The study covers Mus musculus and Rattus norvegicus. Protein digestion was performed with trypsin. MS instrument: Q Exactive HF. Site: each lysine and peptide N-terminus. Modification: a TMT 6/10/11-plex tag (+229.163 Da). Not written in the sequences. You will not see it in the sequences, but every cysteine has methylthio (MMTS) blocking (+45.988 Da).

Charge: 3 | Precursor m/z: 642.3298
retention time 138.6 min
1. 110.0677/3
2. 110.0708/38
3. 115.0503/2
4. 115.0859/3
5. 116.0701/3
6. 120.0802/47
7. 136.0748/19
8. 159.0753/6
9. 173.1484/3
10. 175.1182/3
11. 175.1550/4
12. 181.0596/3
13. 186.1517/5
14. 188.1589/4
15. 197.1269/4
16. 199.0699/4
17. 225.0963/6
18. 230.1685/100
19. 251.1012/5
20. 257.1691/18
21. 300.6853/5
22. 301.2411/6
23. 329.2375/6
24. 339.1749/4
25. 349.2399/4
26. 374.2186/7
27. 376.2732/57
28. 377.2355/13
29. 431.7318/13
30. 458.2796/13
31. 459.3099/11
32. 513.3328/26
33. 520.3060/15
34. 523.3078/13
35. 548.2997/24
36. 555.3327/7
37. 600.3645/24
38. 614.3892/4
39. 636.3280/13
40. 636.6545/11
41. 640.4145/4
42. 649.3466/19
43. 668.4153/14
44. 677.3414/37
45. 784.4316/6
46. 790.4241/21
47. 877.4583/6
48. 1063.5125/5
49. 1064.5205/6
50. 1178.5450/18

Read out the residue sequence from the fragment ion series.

Neutral mass 1923.968 Da (precursor m/z 642.3298, 3+).

Beginning at water plus a proton (19.018), read the y ions from the C-terminus:
y1 376.2732: +357.2554 = K(+229.16)
y2 513.3328: +137.0596 = H
y3 600.3645: +87.0317 = S
MH+ exceeds the last y ion by 1324.61, corresponding to a gap of unknown composition

b ladder, read from the N-terminal end, beginning with a proton (1.007):
b1 377.2355: +376.2282 = F with the terminal +229.16
b3 548.2997: +171.0642 = possibly G + N (order not shown)
b4 677.3414: +129.0417 = E
b5 790.4241: +113.0827 = L/I
b6 877.4583: +87.0342 = S
b8 1063.5125: +186.0542 = possibly A + D, or E + G (order not shown)
b9 1178.5450: +115.0325 = D

Joining the ladders at b 1178.5450 and y 600.3645: 147.07 = F

That gives F[171.0642]ELS[186.0542]DFSHK; these steps do not settle the rest. L = Leu or Ile.

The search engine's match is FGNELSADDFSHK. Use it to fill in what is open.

Gap 171.0642 -> GN (171.064)
Gap 186.0542 -> AD (186.064)
The whole peptide comes to 1923.973 Da, against 1923.968 measured.

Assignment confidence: almost certain
Explained peaks: {"imm. H": 110.0708, "imm. F": 120.0802, "int(SA)": 159.0753, "int(SH)": 225.0963, "tag ion": 230.1685, "y2++": 257.1691, "y3++": 300.6853, "a1": 349.2399, "y4++": 374.2186, "y1": 376.2732, "b1": 377.2355, "y5++": 431.7318, "y2": 513.3328, "a3": 520.3060, "b3": 548.2997, "y3": 600.3645, "p-H2O+++": 636.3280, "p-NH3+++": 636.6545, "a4": 649.3466, "b4": 677.3414, "b5": 790.4241, "b6": 877.4583, "b8": 1063.5125, "b8 isotope": 1064.5205, "b9": 1178.5450}